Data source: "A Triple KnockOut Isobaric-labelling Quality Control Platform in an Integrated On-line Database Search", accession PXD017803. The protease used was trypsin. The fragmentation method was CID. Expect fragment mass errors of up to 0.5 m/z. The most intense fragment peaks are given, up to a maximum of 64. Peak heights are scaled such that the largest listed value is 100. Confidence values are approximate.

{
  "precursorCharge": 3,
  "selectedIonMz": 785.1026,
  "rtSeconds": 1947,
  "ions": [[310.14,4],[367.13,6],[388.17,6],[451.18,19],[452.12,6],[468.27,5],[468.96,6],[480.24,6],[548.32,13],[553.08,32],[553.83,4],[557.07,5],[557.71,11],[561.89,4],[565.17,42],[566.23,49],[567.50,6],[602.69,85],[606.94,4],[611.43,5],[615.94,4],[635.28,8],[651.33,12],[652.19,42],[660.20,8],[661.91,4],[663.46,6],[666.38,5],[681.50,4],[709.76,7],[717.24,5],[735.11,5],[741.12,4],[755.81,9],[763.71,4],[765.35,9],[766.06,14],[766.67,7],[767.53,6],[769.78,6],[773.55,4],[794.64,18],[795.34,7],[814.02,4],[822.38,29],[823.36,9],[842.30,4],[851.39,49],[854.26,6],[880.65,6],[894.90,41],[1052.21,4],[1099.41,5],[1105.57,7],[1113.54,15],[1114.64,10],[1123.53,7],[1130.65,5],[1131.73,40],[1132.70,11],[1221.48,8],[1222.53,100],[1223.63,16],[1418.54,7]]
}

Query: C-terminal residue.
K, lysine.

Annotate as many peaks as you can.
[(451.18, "y1 +K[iTRAQ8plex]"), (565.17, "y2 +N"), (765.35, "y4 +LS"), (822.38, "y5 +G"), (468.27, "y6(2+) +L"), (1131.73, "y8 +PV"), (566.23, "y8(2+)"), (615.94, "y9(2+) +V"), (666.38, "y10(2+) +T"), (1123.53, "b8"), (1222.53, "b9 +V"), (660.20, "b10(2+) +P"), (1418.54, "b11 +V"), (709.76, "b11(2+)"), (766.06, "b12(2+) +L"), (894.90, "b15(2+) +GLS"), (548.32, "y2-NH3"), (635.28, "y3-NH3"), (1113.54, "y8-H2O"), (553.08, "b8-H2O(2+)"), (602.69, "b9-H2O(2+)"), (651.33, "b10-H2O(2+)"), (557.71, "y8-NH3(2+) or y8-H2O(2+)"), (652.19, "b3 or y3"), (794.64, "b13(2+) or y13-NH3(2+)"), (851.39, "y14(2+) or b14(2+)"), (452.12, "y1 M+1"), (823.36, "y5 M+1"), (1114.64, "y8-H2O M+1"), (1132.70, "y8 M+1"), (1223.63, "b9 M+1")]

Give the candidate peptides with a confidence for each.
[iTRAQ8plex]-SEMPDSATVPVLGLSNK[iTRAQ8plex]
Probability: 0.99
Other contenders: none